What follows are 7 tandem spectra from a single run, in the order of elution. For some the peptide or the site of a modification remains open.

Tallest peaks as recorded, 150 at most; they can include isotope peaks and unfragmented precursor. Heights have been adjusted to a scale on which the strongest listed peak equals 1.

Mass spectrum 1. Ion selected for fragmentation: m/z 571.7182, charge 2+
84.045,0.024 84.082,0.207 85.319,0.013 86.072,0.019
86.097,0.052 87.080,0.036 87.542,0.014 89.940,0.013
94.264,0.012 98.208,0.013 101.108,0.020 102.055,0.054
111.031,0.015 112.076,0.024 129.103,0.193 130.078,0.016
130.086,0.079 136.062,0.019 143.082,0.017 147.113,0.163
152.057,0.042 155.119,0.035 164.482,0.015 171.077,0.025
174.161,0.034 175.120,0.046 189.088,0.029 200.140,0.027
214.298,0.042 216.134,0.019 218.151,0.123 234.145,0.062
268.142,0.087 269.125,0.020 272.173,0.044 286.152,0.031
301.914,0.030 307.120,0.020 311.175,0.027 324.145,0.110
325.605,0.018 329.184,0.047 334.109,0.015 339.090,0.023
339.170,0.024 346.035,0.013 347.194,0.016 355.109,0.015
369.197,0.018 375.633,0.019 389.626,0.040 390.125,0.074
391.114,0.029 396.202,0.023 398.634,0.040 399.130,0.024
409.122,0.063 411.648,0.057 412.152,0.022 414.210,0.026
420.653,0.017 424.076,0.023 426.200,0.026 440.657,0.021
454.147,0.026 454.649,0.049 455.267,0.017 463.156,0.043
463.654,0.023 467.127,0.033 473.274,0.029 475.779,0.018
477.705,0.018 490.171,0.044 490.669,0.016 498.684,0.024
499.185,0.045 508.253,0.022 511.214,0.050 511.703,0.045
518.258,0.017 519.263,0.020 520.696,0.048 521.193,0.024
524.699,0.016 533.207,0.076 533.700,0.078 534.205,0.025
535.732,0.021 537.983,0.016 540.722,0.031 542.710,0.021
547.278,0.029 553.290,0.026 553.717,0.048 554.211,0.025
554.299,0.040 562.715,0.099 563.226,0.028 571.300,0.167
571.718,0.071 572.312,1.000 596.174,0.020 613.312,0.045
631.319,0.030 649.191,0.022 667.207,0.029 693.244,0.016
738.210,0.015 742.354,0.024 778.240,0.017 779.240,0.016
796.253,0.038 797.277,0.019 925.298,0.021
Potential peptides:
* ERQEAEEAK, carrying an iron(III) ion in place of three protons (+52.911 Da) at an undetermined site 90%
Protein: Moesin (MSN, P26038)
Fragment matches: {"84.045": "immonium E-H2O", "84.082": "immonium K-NH3", "101.108": "immonium K", "102.055": "a1+", "129.103": "y1-H2O+", "130.086": "y1-NH3+", "147.113": "y1+", "200.140": "y2-H2O+", "218.151": "y2+", "268.142": "b2-H2O+", "269.125": "b2-NH3+", "286.152": "b2+", "329.184": "y3-H2O+", "334.109": "b5++", "347.194": "y3+", "389.626": "b6-H2O++", "396.202": "b3-H2O+", "398.634": "b6++", "414.210": "b3+", "454.147": "b7-H2O++", "463.156": "b7++", "463.654": "b7++ 13C", "467.127": "int. RQE[Cation:Fe]", "498.684": "y8-NH3++", "547.278": "y5+", "562.715": "precursor-H2O++", "596.174": "b4+", "649.191": "b5-H2O+", "667.207": "b5+", "778.240": "b6-H2O+", "779.240": "b6-H2O+ 13C", "796.253": "b6+", "925.298": "b7+"}

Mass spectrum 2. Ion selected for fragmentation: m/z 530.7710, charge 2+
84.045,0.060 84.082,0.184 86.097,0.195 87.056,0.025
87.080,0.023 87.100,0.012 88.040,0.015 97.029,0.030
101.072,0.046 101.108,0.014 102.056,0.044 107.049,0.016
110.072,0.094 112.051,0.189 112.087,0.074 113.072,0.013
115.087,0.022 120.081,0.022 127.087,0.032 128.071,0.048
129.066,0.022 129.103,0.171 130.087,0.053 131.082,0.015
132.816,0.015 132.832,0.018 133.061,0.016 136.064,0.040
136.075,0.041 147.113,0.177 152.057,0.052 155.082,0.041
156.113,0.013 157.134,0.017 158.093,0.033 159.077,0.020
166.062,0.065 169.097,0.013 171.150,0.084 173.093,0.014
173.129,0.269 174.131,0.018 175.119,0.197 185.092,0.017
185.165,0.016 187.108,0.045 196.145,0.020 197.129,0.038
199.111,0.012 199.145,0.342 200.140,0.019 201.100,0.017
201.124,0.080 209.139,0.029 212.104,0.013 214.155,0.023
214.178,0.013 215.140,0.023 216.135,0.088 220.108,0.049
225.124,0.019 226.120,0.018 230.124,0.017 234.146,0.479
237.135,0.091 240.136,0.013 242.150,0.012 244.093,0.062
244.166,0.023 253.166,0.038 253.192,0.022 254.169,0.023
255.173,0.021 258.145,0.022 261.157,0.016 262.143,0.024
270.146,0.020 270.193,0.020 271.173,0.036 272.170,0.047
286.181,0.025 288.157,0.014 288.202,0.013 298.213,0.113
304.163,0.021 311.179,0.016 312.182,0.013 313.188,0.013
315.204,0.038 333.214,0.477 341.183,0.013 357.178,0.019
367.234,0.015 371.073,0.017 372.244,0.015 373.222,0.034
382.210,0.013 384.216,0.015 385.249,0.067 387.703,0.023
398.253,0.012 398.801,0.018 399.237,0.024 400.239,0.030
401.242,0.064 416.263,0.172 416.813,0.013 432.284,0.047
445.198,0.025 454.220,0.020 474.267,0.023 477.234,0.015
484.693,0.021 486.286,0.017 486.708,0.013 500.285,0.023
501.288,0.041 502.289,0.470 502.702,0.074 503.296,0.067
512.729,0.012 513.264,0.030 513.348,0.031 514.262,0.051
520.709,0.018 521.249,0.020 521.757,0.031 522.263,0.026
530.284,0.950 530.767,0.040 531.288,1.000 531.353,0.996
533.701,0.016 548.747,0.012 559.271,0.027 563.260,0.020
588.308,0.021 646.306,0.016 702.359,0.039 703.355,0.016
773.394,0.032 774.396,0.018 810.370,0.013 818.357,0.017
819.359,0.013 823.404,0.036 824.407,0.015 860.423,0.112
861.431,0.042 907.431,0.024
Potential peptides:
* SLSANNTPTR 90%
Elemental formula: C42H73N15O17
Mass error: -3.2 ppm
Protein: Cell division cycle protein 23 homolog (CDC23, Q9UJX2)
Fragment matches: {"86.097": "immonium L/I", "87.056": "immonium N", "87.100": "immonium L/I 13C", "112.087": "immonium R-NH3", "158.093": "y1-NH3+", "173.129": "a2+", "174.131": "a2+ 13C", "175.119": "y1+", "201.124": "b2+", "270.146": "b3-H2O+", "288.157": "b3+", "341.183": "b4-H2O+", "373.222": "y3+", "474.267": "y4+", "588.308": "y5+", "702.359": "y6+", "773.394": "y7+", "774.396": "y7+ 13C", "860.423": "y8+", "861.431": "y8+ 13C"}

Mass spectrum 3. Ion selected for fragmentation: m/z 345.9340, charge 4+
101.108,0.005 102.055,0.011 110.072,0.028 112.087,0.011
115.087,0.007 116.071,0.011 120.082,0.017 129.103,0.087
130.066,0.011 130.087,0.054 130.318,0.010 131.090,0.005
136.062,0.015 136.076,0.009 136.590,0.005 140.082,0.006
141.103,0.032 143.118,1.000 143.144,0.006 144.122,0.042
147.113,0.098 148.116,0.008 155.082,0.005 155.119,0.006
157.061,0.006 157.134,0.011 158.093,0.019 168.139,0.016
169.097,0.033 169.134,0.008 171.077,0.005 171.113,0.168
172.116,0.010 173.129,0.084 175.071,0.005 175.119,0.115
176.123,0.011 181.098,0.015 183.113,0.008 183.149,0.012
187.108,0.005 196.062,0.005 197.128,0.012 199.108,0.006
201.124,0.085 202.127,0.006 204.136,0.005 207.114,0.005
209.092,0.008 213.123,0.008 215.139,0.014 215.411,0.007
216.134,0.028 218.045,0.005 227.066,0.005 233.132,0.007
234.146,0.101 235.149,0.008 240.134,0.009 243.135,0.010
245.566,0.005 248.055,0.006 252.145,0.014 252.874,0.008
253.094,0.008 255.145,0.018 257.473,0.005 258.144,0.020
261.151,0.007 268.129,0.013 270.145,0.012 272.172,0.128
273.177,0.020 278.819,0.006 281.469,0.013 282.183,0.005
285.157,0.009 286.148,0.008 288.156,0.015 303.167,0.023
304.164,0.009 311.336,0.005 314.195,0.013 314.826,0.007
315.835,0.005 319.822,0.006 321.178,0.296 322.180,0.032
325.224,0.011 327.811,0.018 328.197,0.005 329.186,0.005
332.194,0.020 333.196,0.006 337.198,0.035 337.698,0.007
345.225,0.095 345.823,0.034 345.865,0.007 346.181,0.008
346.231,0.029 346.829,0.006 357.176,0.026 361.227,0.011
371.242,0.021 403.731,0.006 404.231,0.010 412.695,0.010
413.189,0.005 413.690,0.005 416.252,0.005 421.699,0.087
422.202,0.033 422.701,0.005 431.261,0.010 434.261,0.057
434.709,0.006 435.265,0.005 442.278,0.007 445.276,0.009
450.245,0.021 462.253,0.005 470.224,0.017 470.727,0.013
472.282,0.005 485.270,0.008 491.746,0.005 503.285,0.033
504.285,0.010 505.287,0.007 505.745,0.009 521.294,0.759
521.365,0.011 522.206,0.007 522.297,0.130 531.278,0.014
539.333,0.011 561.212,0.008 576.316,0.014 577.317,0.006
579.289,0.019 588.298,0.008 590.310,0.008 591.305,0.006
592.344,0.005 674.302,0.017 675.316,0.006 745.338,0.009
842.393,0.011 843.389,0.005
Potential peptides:
* PALGNHHDPAVPR 85%
Elemental formula: C60H93N21O17
Mass error: +0.8 ppm
Protein: Amyloid beta A4 precursor protein-binding family B member 1-interacting protein (APBB1IP, Q7Z5R6)
Fragment matches: {"110.072": "immonium H", "112.087": "immonium R-NH3", "136.590": "y2++", "141.103": "a2+", "158.093": "y1-NH3+", "169.097": "b2+", "175.119": "y1+", "176.123": "y1+ 13C", "255.145": "y2-NH3+", "272.172": "y2+", "273.177": "y2+ 13C", "281.469": "b8+++", "282.183": "b3+", "371.242": "y3+", "412.695": "b8-H2O++", "413.189": "b8-NH3++", "413.690": "b8-NH3++ 13C", "421.699": "b8++", "422.202": "b8++ 13C", "422.701": "b8++ 13C2", "442.278": "y4+", "470.224": "b9++", "470.727": "b9++ 13C", "505.745": "b10++", "539.333": "y5+", "590.310": "b6+", "842.393": "b8+", "843.389": "b8+ 13C"}

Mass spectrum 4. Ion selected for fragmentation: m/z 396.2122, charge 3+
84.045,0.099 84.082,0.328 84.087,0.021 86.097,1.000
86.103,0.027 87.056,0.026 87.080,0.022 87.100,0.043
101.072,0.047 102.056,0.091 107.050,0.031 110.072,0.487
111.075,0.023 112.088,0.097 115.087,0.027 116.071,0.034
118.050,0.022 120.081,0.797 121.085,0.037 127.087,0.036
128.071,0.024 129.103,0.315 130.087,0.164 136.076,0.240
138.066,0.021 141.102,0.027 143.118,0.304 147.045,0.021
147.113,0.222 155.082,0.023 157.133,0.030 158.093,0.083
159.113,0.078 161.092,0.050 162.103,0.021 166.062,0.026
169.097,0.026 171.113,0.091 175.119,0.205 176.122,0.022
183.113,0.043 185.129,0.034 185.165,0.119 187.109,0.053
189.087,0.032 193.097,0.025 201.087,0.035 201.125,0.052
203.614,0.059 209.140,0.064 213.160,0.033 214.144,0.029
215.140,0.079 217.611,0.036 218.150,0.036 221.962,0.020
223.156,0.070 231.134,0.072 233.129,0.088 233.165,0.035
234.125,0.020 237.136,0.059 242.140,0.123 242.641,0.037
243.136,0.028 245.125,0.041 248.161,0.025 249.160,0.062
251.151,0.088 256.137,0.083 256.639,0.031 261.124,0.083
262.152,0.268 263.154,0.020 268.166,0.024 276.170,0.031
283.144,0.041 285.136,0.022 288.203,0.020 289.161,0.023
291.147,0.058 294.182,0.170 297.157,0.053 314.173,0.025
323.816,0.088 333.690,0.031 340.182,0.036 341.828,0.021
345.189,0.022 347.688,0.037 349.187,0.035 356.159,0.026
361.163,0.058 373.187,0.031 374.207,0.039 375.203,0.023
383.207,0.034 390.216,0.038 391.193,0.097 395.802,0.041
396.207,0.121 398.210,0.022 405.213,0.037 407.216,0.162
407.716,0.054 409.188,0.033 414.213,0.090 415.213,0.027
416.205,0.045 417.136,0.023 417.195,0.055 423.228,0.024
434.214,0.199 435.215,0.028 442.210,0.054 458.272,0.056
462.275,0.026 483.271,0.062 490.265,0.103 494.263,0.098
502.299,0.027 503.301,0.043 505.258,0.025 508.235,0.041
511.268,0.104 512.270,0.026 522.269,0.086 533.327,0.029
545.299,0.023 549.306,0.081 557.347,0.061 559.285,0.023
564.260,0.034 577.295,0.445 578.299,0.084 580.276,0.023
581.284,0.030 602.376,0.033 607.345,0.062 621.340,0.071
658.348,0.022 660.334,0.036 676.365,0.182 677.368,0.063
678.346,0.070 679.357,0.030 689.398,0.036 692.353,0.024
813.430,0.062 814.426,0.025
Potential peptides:
* PYLHVSVESR 99%
Elemental formula: C53H83N15O16
Mass error: +0.5 ppm
Protein: Uncharacterized protein KIAA2013 (KIAA2013, Q8IYS2)
Fragment matches: {"84.045": "immonium E-H2O", "86.097": "immonium L/I", "102.056": "immonium E", "110.072": "immonium H", "111.075": "immonium H 13C", "112.088": "immonium R-NH3", "136.076": "immonium Y", "158.093": "y1-NH3+", "175.119": "y1+", "176.122": "y1+ 13C", "233.129": "a2+", "245.125": "y2-NH3+", "256.137": "b4++", "256.639": "b4++ 13C", "261.124": "b2+", "262.152": "y2+", "263.154": "y2+ 13C", "340.182": "b6-H2O++", "349.187": "b6++", "373.187": "y3-H2O+", "374.207": "b3+", "391.193": "y3+", "398.210": "y7-H2O++", "407.216": "y7++", "407.716": "y7++ 13C", "414.213": "int. YLH", "415.213": "int. YLH 13C", "483.271": "a4+", "490.265": "y4+", "511.268": "b4+", "512.270": "b4+ 13C", "559.285": "y5-H2O+", "577.295": "y5+", "578.299": "y5+ 13C", "658.348": "y6-H2O+", "676.365": "y6+", "677.368": "y6+ 13C", "813.430": "y7+"}

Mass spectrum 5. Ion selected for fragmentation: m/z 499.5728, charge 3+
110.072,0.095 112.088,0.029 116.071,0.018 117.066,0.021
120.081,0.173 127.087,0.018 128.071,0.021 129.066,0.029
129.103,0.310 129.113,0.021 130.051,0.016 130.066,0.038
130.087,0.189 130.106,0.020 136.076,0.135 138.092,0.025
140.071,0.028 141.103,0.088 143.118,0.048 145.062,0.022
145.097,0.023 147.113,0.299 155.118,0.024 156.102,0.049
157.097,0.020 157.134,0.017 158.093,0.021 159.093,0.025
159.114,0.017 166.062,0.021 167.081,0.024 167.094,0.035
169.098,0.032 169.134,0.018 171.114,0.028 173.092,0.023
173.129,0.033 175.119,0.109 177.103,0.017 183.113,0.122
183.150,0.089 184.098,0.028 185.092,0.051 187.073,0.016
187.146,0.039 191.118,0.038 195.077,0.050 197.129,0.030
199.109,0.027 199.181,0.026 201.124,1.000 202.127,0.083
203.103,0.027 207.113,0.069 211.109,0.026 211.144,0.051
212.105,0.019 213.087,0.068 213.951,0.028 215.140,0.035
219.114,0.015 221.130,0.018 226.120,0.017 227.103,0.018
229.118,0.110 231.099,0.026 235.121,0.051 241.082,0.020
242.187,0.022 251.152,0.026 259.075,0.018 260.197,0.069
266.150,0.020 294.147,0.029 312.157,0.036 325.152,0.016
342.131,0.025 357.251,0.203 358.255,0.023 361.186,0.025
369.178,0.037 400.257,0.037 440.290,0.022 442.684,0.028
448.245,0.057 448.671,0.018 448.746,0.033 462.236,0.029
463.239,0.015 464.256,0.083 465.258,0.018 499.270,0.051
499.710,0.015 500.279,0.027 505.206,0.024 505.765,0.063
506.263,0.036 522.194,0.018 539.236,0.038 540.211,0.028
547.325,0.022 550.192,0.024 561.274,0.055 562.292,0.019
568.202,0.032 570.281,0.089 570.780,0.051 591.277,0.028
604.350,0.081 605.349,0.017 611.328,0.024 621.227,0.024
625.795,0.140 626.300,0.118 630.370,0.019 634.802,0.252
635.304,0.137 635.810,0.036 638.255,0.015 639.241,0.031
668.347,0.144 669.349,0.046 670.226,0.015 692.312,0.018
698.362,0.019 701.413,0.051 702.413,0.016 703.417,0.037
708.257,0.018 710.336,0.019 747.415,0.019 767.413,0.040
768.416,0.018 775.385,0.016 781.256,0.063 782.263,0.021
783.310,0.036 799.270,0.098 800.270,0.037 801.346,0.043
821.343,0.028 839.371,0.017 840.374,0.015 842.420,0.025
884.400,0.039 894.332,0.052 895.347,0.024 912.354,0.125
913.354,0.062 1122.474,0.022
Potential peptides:
* DLEEDH[Carbamidomethyl]AC[Carbamidomethyl]IPIK 75%
Fragment matches: {"110.072": "immonium H", "129.103": "y1-H2O+", "130.087": "y1-NH3+", "147.113": "y1+", "183.150": "int. IP-CO", "201.124": "a2+", "202.127": "a2+ 13C", "211.109": "b2-H2O+", "211.144": "int. IP", "229.118": "b2+", "242.187": "y2-H2O+", "260.197": "y2+", "357.251": "y3+", "358.255": "y3+ 13C", "448.245": "y7++", "448.746": "y7++ 13C", "561.274": "y9-H2O++", "568.202": "int. EEDH[Carbamidomethyl]", "570.281": "y9++", "570.780": "y9++ 13C", "625.795": "y10-H2O++", "626.300": "y10-H2O++ 13C", "630.370": "y5+", "634.802": "y10++", "635.304": "y10++ 13C", "635.810": "y10++ 13C2"}

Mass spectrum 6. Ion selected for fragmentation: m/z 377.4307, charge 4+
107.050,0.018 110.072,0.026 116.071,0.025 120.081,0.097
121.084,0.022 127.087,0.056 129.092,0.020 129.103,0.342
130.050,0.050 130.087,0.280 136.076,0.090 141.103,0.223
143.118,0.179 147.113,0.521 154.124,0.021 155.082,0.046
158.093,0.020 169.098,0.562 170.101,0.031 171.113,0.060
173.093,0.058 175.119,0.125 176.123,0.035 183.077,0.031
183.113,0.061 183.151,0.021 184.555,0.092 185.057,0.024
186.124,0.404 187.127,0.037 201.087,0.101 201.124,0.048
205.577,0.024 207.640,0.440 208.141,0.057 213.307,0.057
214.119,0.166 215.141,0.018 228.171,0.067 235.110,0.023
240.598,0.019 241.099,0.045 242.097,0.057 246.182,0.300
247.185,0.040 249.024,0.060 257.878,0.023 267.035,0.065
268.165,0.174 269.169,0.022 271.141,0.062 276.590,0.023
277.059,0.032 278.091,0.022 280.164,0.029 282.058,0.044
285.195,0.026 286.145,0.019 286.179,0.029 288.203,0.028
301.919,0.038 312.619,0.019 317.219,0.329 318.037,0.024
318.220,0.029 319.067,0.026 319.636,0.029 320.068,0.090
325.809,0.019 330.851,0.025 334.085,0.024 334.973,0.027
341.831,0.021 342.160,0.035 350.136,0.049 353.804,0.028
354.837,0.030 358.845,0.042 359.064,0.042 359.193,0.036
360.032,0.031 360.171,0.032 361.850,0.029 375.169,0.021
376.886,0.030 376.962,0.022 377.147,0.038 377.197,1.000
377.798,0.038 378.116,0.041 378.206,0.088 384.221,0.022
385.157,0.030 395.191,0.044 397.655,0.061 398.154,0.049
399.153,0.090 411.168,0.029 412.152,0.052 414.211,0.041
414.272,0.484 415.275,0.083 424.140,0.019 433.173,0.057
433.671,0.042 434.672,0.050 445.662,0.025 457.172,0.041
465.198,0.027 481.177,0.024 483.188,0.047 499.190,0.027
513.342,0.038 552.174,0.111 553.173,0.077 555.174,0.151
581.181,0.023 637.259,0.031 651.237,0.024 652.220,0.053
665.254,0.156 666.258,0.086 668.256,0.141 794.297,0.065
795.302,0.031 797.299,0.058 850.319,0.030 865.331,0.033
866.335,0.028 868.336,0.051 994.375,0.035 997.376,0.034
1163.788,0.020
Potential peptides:
* NVGLDIEAEVPAVK plus an iron(III) ion in place of three protons (+52.911 Da), site not determined 90%
Protein: T-complex protein 1 subunit theta (CCT8, P50990)
Fragment matches: {"129.103": "y1-H2O+", "130.087": "y1-NH3+", "147.113": "y1+", "186.124": "a2+", "187.127": "a2+ 13C", "207.640": "y4++", "208.141": "y4++ 13C", "214.119": "b2+", "228.171": "y2-H2O+", "246.182": "y2+", "247.185": "y2+ 13C", "268.165": "int. VPA", "269.169": "int. VPA 13C", "271.141": "b3+", "317.219": "y3+", "318.220": "y3+ 13C", "384.221": "b4+", "414.272": "y4+", "415.275": "y4+ 13C", "513.342": "y5+", "665.254": "b6+", "666.258": "b6+ 13C", "794.297": "b7+", "795.302": "b7+ 13C", "865.331": "b8+", "866.335": "b8+ 13C", "994.375": "b9+"}

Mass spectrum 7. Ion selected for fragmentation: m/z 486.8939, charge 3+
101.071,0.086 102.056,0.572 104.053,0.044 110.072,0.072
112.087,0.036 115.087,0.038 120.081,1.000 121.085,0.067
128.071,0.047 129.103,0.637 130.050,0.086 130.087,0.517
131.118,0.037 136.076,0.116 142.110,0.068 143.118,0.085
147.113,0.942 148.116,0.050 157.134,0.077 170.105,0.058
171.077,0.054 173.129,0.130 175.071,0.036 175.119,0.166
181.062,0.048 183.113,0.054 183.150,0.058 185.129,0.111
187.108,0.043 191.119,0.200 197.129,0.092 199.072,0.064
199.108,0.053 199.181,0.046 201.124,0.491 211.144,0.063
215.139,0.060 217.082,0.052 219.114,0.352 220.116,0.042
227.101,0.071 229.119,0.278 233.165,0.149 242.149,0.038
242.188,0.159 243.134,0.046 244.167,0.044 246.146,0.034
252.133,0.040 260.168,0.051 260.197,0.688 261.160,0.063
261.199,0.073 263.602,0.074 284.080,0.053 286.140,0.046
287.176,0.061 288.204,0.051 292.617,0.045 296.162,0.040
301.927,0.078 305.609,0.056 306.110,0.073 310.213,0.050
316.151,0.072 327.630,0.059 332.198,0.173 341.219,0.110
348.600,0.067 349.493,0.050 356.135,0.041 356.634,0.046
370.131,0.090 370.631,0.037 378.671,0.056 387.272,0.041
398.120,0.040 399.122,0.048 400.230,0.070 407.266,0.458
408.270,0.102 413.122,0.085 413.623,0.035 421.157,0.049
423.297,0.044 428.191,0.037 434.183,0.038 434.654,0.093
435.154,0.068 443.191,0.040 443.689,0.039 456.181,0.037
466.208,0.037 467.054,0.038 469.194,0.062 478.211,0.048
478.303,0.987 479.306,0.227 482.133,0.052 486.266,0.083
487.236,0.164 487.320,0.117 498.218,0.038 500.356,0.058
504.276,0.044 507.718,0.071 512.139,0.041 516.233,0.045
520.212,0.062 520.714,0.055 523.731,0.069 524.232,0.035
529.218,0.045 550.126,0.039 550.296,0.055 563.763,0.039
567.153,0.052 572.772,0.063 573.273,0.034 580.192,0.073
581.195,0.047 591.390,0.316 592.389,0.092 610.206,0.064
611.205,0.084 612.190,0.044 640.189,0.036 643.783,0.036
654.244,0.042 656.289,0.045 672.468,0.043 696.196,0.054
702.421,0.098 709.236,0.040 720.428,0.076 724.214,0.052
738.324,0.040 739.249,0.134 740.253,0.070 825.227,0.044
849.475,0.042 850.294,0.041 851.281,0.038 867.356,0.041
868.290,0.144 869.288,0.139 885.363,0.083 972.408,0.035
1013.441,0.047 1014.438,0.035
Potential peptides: unknown

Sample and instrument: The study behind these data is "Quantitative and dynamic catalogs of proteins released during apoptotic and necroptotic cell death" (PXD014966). Organism(s): Homo sapiens. The study maps proteins released by human myeloid cells undergoing TNF-induced apoptosis or necroptosis using label-free proteomics in time-course experiments. These runs are total proteomes of cells treated with vehicle, a caspase inhibitor, or TNF plus a SMAC mimetic for 1 to 7 hours. Conditions of this sample: time: 3 h; method: label-free. The digesting enzyme was trypsin. Fragmentation | HCD.